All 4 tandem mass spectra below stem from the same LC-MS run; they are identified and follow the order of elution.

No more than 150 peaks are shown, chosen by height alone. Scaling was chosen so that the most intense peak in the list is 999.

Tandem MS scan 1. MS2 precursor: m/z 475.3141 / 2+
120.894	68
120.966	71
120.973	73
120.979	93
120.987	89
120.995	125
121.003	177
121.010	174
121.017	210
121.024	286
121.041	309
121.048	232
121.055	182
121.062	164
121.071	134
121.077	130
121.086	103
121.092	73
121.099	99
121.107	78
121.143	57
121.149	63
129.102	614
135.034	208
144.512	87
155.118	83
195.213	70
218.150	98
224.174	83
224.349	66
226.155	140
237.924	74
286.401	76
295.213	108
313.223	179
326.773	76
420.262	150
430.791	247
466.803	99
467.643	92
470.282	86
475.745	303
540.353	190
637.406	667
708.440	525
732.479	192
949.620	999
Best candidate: KLAPPPKKA, 99%
Fragment matches:
218.15 → y2
224.17 → b2-H2O
295.21 → b3-H2O
313.22 → b3
420.26 → internal PPPK
430.79 → b8++
466.80 → precursor-NH3++
540.35 → y5
637.41 → y6
708.44 → y7
732.48 → b7
949.62 → precursor

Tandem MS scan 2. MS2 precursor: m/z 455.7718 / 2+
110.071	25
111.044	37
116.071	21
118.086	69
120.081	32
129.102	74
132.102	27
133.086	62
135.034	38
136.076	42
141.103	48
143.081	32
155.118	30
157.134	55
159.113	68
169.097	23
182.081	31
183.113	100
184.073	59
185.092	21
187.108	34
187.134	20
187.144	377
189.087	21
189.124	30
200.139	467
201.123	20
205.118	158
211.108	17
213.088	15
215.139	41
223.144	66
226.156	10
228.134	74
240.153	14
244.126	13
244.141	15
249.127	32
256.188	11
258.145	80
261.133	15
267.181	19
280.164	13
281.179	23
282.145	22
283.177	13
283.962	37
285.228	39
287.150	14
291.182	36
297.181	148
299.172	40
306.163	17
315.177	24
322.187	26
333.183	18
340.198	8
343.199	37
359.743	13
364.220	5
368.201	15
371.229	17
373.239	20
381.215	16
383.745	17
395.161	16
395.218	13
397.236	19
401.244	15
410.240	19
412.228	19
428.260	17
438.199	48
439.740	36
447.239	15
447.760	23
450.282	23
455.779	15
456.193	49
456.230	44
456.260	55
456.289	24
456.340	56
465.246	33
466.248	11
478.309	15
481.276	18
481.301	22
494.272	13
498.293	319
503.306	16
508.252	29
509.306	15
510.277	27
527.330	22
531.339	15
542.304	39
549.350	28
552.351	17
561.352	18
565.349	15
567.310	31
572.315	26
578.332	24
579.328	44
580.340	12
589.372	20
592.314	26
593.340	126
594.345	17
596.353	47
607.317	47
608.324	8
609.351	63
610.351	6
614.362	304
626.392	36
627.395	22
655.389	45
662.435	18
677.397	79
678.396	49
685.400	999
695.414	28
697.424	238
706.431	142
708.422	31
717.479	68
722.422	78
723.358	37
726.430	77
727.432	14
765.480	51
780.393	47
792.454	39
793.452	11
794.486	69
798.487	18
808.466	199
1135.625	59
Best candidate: KPPGNVISV, 90%
Fragment matches:
118.09 → y1
187.11 → y2-H2O
205.12 → y2
226.16 → b2
297.18 → b6++
397.24 → b8++
465.25 → internal PPGNV
466.25 → internal PPGNV isotope
481.28 → internal PGNVI
494.27 → b5
565.35 → a6
578.33 → internal PPGNVI
593.34 → b6
594.35 → b6 isotope
685.40 → y7
706.43 → b7

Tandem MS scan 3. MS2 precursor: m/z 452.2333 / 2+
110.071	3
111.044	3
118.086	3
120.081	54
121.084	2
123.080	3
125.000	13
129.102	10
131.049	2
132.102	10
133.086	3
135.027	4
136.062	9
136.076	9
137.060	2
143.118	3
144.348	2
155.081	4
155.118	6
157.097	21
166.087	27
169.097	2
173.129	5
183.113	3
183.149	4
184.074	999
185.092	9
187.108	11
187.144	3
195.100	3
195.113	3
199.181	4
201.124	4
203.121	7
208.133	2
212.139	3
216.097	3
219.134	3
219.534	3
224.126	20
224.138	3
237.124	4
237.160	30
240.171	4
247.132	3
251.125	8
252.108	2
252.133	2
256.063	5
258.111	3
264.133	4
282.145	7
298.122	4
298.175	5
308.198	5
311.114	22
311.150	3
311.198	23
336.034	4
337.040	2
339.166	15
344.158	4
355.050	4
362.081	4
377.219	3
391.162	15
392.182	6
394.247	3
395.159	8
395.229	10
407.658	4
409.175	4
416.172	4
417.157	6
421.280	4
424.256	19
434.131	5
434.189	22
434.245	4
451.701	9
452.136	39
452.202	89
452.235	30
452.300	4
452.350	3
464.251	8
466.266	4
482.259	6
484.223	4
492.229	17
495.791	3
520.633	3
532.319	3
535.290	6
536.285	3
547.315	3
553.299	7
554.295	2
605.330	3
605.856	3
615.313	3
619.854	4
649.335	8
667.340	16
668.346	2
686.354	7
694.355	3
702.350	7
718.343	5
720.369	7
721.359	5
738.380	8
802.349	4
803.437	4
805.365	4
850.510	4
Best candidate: SPPLSANAF, 90%
Fragment matches:
120.08 → imm F
121.08 → imm F isotope
157.10 → a2
166.09 → y1
185.09 → b2
237.12 → y2
264.13 → b3-H2O
282.15 → b3
377.22 → b4-H2O
395.23 → b4
452.24 → precursor++
464.25 → b5-H2O
482.26 → b5
535.29 → b6-H2O
553.30 → b6
649.34 → b7-H2O
667.34 → b7
668.35 → b7 isotope
702.35 → y7-NH3
720.37 → b8-H2O
721.36 → b8-NH3
738.38 → b8

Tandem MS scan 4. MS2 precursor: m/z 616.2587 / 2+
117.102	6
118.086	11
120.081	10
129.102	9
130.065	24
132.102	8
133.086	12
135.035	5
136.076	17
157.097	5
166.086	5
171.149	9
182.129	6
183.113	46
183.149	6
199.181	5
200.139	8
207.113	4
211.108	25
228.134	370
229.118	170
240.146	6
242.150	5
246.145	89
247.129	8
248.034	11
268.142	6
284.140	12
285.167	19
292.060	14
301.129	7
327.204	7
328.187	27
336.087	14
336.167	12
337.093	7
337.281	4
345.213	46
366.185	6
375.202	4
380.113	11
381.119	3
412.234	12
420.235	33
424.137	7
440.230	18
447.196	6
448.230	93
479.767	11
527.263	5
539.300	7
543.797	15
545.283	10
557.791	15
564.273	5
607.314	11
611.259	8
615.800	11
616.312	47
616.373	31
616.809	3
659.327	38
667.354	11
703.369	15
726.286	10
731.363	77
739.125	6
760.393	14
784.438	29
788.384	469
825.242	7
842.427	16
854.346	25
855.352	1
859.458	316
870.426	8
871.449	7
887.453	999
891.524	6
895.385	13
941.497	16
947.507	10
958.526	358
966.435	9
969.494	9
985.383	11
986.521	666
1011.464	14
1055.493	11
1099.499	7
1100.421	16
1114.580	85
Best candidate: YHFYDQMDL, 90%
Fragment matches:
120.08 → imm F
132.10 → y1
136.08 → imm Y
229.12 → y2-H2O
247.13 → y2
301.13 → b2
611.26 → b4
726.29 → b5
854.35 → b6
855.35 → b6 isotope
985.38 → b7
1100.42 → b8
Probable co-eluting peptide: RQYPWGVVQV/2 at m/z 616.33, with y1 118.09, y2 246.15, b2 285.17, y3 345.21, b3 448.23, b4 545.28, b5 731.36, y7 784.44, b6 788.38, b7 887.45, b8 986.52, b9 1114.58

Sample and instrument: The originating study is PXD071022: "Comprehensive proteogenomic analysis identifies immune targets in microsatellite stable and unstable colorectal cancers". The sample derives from Homo sapiens. Sample conditions: material: primary tumor tissue (colon); clinical group: colorectal adenocarcinoma; extract: HLA class I peptides (W6/32 immunoprecipitation). Undigested sample; no protease applied. What were the spectra measured on? Orbitrap Ascend.